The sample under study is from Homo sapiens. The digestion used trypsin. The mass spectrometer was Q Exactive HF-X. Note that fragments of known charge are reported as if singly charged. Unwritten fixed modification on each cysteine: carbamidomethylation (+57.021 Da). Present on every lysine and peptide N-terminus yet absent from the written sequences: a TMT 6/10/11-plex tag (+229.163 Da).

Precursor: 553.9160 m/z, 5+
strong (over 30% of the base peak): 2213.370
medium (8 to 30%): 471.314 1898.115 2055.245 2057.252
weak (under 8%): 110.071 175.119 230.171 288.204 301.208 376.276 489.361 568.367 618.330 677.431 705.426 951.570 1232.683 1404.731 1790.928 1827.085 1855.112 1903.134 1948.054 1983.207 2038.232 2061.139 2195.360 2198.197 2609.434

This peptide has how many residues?
19 residues in total.

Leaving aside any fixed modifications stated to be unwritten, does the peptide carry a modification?
No, none.

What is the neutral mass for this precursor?
2764.544 Da, found by subtracting 1.00728 from the m/z and multiplying the difference by 5.

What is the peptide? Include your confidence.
{"AIGPHLAKDGDKEQNSELR": "99%"}

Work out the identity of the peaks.
471.314: b3, 230.171: whole tag, 2061.139: y14, 1948.054: y13, 705.426: b5, 677.431: a5, 288.204: y2, 110.071: H immonium, 2198.197: y15, 175.119: y1, 1232.683: y8, 1404.731: y10, 301.208: b1, 568.367: b4